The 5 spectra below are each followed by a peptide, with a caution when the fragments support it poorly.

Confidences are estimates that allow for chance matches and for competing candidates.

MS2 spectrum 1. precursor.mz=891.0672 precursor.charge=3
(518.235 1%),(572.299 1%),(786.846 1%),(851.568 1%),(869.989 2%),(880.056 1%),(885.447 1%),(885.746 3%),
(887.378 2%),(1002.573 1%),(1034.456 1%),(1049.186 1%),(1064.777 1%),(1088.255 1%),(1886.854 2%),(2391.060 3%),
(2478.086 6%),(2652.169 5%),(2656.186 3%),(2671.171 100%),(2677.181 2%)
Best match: GHSGAVM(ox)ELHYNTDGSMLFSASTDK
Estimated probability: 0.60
Marked peaks: 518.235 [b10²⁺]; 887.378 [y16²⁺]; 1886.854 [y17]; 2671.171 [parent]

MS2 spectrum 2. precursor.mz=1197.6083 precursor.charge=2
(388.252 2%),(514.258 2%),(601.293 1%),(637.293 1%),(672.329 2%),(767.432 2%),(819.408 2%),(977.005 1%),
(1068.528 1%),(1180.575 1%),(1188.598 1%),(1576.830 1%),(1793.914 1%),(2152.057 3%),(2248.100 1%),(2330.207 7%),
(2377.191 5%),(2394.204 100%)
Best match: IQNSASAFTM(ox)LGYLNEHLQLK
Estimated probability: 0.90
Mass error: -1.2 ppm
Cleavages seen: 8 of 20
Marked peaks: 388.252 [y3]; 514.258 [b5]; 601.293 [b6]; 672.329 [b7]; 767.432 [y6]; 819.408 [b8]; 1068.528 [y19-NH3²⁺]; 1180.575 [b11]; 1188.598 [parent-H2O²⁺]; 1793.914 [y15]; 2248.100 [b20]; 2394.204 [parent]

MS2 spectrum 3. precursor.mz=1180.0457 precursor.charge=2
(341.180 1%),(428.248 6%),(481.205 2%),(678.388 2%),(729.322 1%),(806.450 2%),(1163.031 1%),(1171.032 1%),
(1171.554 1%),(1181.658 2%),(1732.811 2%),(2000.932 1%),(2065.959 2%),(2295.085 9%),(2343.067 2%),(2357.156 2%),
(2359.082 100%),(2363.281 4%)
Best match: FFGEFTGFVDM(ox)C(cam)VQHIPSPK
Estimated probability: 0.90
Mass error: -1.9 ppm
Cleavages seen: 5 of 19
Marked peaks: 428.248 [y4]; 481.205 [b4]; 678.388 [y6]; 729.322 [b6]; 806.450 [y7]; 1171.032 [parent-H2O²⁺]; 2000.932 [y18-CH4SO]; 2359.082 [parent]

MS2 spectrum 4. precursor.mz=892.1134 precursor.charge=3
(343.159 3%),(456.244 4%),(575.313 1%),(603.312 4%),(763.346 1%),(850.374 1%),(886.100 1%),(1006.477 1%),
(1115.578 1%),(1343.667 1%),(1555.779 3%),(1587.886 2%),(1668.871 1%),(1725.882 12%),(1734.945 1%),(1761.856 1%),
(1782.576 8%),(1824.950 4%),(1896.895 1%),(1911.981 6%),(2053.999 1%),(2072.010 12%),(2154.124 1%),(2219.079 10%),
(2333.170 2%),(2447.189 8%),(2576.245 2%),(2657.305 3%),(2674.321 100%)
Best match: VQDLFC(cam)SVGLNVNNPHFLIM(ox)QGR
Estimated probability: 0.90
Mass error: +1.0 ppm
Cleavages seen: 9 of 22
Marked peaks: 343.159 [b3]; 456.244 [b4]; 603.312 [b5]; 763.346 [b6]; 850.374 [b7]; 886.100 [parent-H2O³⁺]; 1555.779 [y13]; 1668.871 [y14]; 1725.882 [y15]; 1824.950 [y16]; 1911.981 [y17]; 2053.999 [y18-H2O]; 2072.010 [y18]; 2219.079 [y19]; 2447.189 [y21]; 2674.321 [parent]

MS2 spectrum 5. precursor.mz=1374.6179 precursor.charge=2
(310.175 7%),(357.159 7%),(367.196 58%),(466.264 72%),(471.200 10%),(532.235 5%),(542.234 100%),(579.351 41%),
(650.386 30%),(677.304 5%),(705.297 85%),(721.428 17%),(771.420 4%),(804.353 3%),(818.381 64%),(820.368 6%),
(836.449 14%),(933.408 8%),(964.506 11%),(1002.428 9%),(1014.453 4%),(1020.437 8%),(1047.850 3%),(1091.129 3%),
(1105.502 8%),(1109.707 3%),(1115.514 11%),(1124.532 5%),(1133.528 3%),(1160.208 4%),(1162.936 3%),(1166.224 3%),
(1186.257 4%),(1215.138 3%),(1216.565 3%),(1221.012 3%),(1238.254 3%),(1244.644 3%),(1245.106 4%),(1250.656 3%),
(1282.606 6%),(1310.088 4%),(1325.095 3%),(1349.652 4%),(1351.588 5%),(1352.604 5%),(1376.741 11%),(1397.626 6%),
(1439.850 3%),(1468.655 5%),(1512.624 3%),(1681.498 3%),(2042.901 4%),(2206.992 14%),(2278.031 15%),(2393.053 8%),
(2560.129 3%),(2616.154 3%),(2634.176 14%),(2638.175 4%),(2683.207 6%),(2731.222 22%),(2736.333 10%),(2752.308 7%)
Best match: (ac)-AGWNAYIDSLM(ox)ADGTC(cam)QDAAIVGYK
Estimated probability: 0.99
Mass error: +0.2 ppm
Cleavages seen: 19 of 24
Marked peaks: 310.175 [y2]; 357.159 [b3]; 367.196 [y3]; 466.264 [y4]; 471.200 [b4]; 542.234 [b5]; 579.351 [y5]; 650.386 [y6]; 677.304 [a6]; 705.297 [b6]; 721.428 [y7]; 818.381 [b7]; 836.449 [y8]; 933.408 [b8]; 964.506 [y9]; 1002.428 [b9-H2O]; 1020.437 [b9]; 1115.514 [b10-H2O]; 1124.532 [y10]; 1133.528 [b10]; 1216.565 [b11-CH4SO]; 1282.606 [y12]; 1351.588 [b12]; 1397.626 [y13]; 2206.992 [y20]; 2278.031 [y21]; 2560.129 [y23-H2O]

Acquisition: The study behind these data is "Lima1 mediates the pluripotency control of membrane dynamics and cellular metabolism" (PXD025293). The sample comes from Mus musculus. For digestion, trypsin was used. Tandem mass spectra were obtained on timsTOF Pro. Multiply charged fragments may be listed at their singly charged m/z, since the data were charge-deconvoluted.